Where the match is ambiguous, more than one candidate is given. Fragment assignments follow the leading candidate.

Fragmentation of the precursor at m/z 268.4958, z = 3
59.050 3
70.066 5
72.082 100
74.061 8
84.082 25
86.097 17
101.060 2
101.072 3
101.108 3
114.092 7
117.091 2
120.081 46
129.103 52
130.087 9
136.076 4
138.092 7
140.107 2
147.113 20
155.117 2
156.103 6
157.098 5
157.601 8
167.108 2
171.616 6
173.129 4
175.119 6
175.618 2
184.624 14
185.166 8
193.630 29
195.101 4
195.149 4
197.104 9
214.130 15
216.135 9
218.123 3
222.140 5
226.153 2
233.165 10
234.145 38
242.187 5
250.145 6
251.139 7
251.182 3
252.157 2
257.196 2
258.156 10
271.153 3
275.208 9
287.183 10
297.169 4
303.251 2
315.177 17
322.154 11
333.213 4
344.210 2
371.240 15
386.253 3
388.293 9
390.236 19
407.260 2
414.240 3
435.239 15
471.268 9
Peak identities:
72.082	immonium V
74.061	y1^2+
84.082	immonium K-NH3
101.108	immonium K
129.103	y1-H2O
130.087	y1-NH3
147.113	y1
157.098	int(VG)
167.108	y3^2+
197.104	b2-NH3
214.130	b2
216.135	y2-H2O
234.145	y2
258.156	int(RT)
287.183	a3
297.169	b3-H2O
315.177	b3
333.213	y3
390.236	y4
471.268	b5
Match: GRTVGVSK [secure]
Mods: none
Molecular formula: C33H62N12O11
Calculated monoisotopic mass: 802.4661 Da
Matched intensity: 54%

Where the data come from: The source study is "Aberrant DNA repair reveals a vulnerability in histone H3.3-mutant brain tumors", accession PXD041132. The sample material stems from Homo sapiens. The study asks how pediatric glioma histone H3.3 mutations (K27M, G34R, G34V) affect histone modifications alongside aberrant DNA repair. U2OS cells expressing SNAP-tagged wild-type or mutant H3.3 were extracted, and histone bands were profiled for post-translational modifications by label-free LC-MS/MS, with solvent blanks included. Recorded for this sample: strain: U2OS; material: cells (histone gel bands from total extract). Cleaved with trypsin. Spectra from Q Exactive HF, fragmentation method HCD.